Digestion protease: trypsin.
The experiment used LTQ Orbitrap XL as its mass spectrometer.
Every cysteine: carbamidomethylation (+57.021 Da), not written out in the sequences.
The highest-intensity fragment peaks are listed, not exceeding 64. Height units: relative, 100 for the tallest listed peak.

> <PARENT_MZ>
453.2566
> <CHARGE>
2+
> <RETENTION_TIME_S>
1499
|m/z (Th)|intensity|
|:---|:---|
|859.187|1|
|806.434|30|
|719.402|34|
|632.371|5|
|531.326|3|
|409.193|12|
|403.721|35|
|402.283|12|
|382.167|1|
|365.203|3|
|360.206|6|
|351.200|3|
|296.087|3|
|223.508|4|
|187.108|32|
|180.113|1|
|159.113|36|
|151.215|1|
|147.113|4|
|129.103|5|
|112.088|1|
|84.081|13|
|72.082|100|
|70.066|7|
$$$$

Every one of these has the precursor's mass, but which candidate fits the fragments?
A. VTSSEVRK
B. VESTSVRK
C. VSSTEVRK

The answer is C. How many b and y ions match? 5 for A, 4 for B and 9 for C.

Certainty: 0.99
Peak assignments: V immonium 72.08, K-NH3 immonium 84.08, R-NH3 immonium 112.09, y1-H2O 129.10, y1 147.11, a2 159.11, b2 187.11, y6-H2O++ 351.20, y6++ 360.21, y3 402.28, y7++ 403.72, y4 531.33, y5 632.37, y6 719.40, y7 806.43